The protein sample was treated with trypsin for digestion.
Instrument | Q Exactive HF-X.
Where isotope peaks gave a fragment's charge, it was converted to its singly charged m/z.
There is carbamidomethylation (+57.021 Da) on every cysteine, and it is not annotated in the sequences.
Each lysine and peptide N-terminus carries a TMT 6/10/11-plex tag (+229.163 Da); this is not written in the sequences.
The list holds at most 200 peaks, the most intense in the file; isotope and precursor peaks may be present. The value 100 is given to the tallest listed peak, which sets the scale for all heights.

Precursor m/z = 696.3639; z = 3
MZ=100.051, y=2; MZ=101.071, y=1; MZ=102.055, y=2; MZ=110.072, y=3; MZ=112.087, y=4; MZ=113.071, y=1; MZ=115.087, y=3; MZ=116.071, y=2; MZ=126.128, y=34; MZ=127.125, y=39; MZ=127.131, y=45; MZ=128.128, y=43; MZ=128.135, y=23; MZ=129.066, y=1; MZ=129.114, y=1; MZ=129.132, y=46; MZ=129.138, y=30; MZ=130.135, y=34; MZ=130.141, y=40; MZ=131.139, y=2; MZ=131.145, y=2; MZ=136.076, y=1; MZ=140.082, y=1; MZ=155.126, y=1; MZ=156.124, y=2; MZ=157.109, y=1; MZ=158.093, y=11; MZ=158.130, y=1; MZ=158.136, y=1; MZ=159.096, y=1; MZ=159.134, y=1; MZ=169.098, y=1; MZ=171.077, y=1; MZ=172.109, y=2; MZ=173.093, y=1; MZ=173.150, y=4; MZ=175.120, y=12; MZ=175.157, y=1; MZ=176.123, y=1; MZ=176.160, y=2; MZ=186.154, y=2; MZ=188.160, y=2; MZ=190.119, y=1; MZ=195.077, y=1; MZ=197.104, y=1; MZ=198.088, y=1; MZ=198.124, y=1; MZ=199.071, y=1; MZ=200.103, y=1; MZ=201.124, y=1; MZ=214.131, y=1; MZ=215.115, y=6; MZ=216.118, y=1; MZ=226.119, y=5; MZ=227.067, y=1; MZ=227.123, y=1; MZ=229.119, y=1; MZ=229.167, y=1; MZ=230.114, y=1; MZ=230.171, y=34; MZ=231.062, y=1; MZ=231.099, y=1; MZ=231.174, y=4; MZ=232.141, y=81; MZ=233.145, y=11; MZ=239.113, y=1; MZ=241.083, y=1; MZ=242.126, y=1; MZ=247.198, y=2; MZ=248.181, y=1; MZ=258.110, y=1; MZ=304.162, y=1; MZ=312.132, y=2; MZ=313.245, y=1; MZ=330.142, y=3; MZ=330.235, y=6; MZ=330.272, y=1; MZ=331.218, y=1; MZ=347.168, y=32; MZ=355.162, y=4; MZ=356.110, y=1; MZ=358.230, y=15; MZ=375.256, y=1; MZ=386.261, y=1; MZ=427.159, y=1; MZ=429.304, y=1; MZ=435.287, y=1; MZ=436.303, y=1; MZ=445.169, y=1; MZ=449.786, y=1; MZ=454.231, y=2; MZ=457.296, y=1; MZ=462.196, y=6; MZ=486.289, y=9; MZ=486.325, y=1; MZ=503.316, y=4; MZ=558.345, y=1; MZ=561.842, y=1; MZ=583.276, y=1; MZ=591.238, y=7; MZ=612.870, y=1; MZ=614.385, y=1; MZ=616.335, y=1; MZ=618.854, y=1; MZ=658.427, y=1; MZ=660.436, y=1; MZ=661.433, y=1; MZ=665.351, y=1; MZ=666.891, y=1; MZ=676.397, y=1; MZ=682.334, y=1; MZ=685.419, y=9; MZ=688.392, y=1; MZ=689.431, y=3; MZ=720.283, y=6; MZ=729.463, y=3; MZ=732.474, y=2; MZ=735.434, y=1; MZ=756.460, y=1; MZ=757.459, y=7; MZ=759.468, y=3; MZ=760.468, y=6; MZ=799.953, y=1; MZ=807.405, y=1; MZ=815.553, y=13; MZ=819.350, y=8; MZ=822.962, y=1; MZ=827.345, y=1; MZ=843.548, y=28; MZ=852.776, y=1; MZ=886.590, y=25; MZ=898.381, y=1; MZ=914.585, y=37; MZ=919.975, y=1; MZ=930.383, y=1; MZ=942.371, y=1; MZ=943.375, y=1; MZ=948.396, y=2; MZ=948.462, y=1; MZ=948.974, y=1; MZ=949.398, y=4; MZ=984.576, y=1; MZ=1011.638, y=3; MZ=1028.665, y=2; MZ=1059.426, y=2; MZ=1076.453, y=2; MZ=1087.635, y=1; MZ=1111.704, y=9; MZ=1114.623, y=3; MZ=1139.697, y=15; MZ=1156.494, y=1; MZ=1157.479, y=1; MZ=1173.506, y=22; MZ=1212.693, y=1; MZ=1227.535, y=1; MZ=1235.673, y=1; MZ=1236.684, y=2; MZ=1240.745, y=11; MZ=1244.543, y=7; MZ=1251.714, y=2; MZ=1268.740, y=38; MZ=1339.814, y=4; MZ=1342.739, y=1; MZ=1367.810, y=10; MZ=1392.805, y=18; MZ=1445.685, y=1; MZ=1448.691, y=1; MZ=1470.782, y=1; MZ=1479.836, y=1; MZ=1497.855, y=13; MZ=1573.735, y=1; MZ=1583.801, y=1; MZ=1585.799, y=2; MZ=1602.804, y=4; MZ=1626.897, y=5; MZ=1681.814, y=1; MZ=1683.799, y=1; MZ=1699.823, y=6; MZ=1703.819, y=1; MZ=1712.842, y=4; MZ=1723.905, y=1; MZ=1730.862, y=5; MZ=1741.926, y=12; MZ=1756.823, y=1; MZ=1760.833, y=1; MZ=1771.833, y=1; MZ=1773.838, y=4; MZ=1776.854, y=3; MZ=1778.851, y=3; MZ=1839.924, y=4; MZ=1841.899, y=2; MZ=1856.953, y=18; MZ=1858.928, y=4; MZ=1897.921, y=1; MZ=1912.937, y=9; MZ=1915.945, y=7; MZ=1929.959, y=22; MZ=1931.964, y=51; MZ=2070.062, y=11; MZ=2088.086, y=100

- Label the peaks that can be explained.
  imm(Q) (101.071), imm(E) (102.055), imm(R-NH3) (112.087), reporter (126.128), reporter (127.125), reporter (127.131), reporter (128.128), reporter (128.135), imm(R) (129.114), reporter (129.132), reporter (129.138), reporter (130.135), reporter (130.141), reporter (131.139), reporter (131.145), y1-H2O (157.109), y1-NH3 (158.093), y1-NH3 13C (159.096), int(AP) (169.098), y1 (175.120), y1 13C (176.123), int(PQ-CO) (198.124), int(EV-CO) (201.124), y2-H2O (214.131), y2-NH3 (215.115), y2-NH3 13C (216.118), int(PQ) (226.119), int(PQ) 13C (227.123), int(EV) (229.119), int(QE-CO) (230.114), whole tag (230.171), int(DD) (231.062), whole tag 13C (231.174), y2 (232.141), y2 13C (233.145), int(QE) (258.110), y3-NH3 (330.142), a1 (330.235), y3 (347.168), int(PQE) (355.162), b1 (358.230), int(KA) (429.304), y4-NH3 (445.169), int(PQEV) (454.231), y4 (462.196), b2 (486.289), int(QK) (486.325), b6-NH3++ (561.842), int(PQEVE) (583.276), y5 (591.238), y6 (720.283), a3 (815.553), y7 (819.350), b3 (843.548), a4 (886.590), b4 (914.585), y8-H2O (930.383), y8 (948.396), b5 (1011.638), y9-NH3 (1059.426), y9 (1076.453), a6 (1111.704), b6 (1139.697), y10 (1173.506), a7 (1240.745), y11 (1244.543), b7-NH3 (1251.714), b7 (1268.740), a8 (1339.814), b8 (1367.810), b9-NH3 (1479.836), y12-H2O (1583.801), y13-NH3 (1712.842), b11-NH3 (1723.905)

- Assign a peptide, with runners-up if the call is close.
  QQKAPQEVEEDDGR (prob. 0.99)